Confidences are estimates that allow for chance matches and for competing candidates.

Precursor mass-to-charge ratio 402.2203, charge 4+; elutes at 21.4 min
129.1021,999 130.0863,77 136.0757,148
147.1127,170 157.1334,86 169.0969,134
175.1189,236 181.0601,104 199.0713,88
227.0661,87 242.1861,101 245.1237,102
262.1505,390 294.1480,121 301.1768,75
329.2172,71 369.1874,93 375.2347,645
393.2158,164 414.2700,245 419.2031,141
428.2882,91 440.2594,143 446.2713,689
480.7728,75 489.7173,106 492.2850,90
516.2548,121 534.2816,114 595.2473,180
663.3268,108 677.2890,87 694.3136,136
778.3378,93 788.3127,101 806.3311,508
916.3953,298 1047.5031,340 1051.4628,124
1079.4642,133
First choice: IKPTHPDEEIALSR
Confidence: high
Modified residues: none
Molecular formula: C70H116N20O23
Precursor mass error: -0.1 ppm
Backbone bonds with an ion: 6 of 13
From protein: Amino-acid acetyltransferase, mitochondrial (SMACR_00870, A0A8S9A559)
Residues: 471-484
Species: Sordaria macrospora
Measured neutral mass: 1604.852 Da
Order not fixed by the main ion series: I1-K2, P3-E9
Ions assigned: 175.1189 [y1]; 262.1505 [y2]; 375.2347 [y3]; 446.2713 [y4]; 242.1861 [b2]; 1047.5031 [b9]; 245.1237 [y2-NH3]; 677.2890 [int(PTHPDE)]
Further peaks fit a co-eluting peptide: FRDPLADEEAC[+57.0215]KR (4+), giving 419.2031 [b3]; 516.2548 [b4]; 534.2816 [y4]; 663.3268 [y5]

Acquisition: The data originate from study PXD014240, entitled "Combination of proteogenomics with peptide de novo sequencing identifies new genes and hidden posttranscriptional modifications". The origin of the sample is Sordaria macrospora. Sample conditions: strain: R19027 (wild type); genotype: wild type; genome: PRJNA391581; material: mycelium; time: 7 days; medium: BMM liquid medium; method: trypsin digestion, pH 8. For digestion, trypsin was used.